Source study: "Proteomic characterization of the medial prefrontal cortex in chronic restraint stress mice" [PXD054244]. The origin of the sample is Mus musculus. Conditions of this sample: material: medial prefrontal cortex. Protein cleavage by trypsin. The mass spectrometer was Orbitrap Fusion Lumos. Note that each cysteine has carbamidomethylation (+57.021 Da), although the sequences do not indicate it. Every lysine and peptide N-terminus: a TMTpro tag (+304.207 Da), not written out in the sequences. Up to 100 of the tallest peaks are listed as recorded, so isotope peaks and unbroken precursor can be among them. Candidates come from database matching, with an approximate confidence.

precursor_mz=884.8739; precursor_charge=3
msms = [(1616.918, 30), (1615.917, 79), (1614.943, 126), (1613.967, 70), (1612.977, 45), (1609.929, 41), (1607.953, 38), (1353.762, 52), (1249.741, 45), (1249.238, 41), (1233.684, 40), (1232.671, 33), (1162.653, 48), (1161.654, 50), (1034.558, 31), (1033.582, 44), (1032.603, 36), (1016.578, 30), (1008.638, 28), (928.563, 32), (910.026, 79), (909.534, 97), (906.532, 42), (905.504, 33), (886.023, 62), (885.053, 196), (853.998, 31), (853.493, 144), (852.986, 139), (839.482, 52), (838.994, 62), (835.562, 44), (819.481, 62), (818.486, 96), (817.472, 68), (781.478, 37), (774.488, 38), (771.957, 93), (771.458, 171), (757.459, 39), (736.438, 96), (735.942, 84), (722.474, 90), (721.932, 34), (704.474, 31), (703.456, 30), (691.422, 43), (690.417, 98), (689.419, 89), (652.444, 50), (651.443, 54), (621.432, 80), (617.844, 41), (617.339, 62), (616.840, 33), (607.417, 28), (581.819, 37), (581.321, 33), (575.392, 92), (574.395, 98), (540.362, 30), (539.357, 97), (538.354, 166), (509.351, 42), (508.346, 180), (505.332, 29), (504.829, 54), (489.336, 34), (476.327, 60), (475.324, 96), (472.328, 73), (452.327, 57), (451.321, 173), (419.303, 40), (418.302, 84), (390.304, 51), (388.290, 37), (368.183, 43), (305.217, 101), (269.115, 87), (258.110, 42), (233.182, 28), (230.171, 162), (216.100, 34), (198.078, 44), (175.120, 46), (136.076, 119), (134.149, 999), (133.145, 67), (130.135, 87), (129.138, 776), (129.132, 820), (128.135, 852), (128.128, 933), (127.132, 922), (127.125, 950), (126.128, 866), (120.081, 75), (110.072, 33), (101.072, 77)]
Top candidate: RKDFVSEAYLITLGK
How sure: tentative
Alternative assignments: RKDFVSEAYLLTLGK - tentative
The sequence fits with Ile and with Leu.
Peaks accounted for under the best match: 120.081 = immonium F | 126.128 = reporter | 127.125 = reporter | 127.132 = reporter | 128.128 = reporter | 128.135 = reporter | 129.132 = reporter | 129.138 = reporter | 130.135 = reporter | 133.145 = reporter | 134.149 = reporter | 136.076 = immonium Y | 305.217 = whole tag | 451.321 = y1 | 452.327 = y1+i | 504.829 = b3^2 | 505.332 = b3^2+i | 508.346 = y2 | 509.351 = y2+i | 621.432 = y3 | 704.474 = y4-H2O | 722.474 = y4 | 735.942 = b7^2 | 736.438 = b7^2+i | 771.458 = b8^2 | 771.957 = b8^2+i | 835.562 = y5 | 852.986 = b9^2 | 853.493 = b9^2+i | 853.998 = b9^2+2i | 909.534 = b10^2 | 1008.638 = b3 | 1016.578 = b12^2